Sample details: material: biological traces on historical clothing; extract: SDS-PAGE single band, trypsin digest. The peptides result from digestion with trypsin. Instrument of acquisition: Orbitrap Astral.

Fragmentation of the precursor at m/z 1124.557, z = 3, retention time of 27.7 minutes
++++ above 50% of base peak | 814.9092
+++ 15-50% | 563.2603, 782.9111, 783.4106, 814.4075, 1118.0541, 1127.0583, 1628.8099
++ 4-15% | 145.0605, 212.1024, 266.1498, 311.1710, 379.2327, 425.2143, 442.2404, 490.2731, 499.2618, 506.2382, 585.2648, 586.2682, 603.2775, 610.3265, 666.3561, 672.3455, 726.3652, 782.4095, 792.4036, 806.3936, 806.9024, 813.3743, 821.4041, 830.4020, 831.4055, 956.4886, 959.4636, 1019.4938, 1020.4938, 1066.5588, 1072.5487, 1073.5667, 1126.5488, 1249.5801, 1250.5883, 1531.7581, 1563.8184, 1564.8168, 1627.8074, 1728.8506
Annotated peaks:
506.24,y4
563.26,y5
1019.49,y10
1249.58,y12
1627.81,y16
814.41,y16++
603.28,b5
830.40,b7
442.24,y4-CH4SO
499.26,y5-CH4SO
1563.82,y16-CH4SO
782.41,y16-CH4SO++
1531.76,y31-NH3++
585.26,b5-H2O
813.37,b7-NH3
266.15,internal APP
311.17,internal PNV
379.23,internal PPAL
425.21,internal PNVN
666.36,internal PNVNIQ
782.91,y16-CH4SO++ M+1
783.41,y16-CH4SO++ M+2
831.41,b7 M+1
1020.49,y10 M+1
1250.59,y12 M+1
1564.82,y16-CH4SO M+1
1628.81,y16 M+1
Top hit: EYPNVNIQIQAAGSSTAPPALTEGTANLGPM(ox)SR
Confidence: weak
Observed mass: 3370.649 Da